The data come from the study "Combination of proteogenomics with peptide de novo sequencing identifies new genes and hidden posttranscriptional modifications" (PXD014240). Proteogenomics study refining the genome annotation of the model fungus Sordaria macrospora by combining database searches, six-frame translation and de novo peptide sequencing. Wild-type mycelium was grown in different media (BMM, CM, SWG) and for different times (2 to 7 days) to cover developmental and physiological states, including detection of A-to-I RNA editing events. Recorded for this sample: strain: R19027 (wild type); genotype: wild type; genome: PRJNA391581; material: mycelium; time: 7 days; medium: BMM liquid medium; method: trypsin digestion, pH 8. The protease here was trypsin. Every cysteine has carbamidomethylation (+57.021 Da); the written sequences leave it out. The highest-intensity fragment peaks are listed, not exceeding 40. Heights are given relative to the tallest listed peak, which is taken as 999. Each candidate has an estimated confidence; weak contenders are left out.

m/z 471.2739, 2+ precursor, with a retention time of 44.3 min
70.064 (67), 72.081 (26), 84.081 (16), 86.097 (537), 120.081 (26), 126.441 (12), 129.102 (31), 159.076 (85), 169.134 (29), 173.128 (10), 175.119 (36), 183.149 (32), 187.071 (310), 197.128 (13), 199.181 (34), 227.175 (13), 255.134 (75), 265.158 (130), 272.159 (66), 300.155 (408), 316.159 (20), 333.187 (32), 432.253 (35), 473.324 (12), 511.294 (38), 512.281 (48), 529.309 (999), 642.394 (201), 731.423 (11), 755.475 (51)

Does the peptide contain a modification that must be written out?
No modification to report.

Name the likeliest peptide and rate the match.
DALLPVGTR
Chance of being right: 99%

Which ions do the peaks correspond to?
529.309  y5
86.097  imm. L/I
300.155  b3
187.071  b2
642.394  y6
265.158  y5++
159.076  a2
70.064  imm. P
272.159  a3
755.475  y7
512.281  y5-NH3
511.294  y5-H2O
175.119  y1
432.253  y4
199.181  int. LL-CO
333.187  y3
169.134  int. PV-CO
72.081  imm. V
316.159  y3-NH3
197.128  int. PV
227.175  int. LL

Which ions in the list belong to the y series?
y1, y3, y4, y5, y6 and y7.

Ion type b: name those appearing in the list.
b2 and b3.

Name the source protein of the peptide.
SH3 domain-containing protein (SMACR_07376, A0A8S8ZRZ9), residues 1061 to 1069.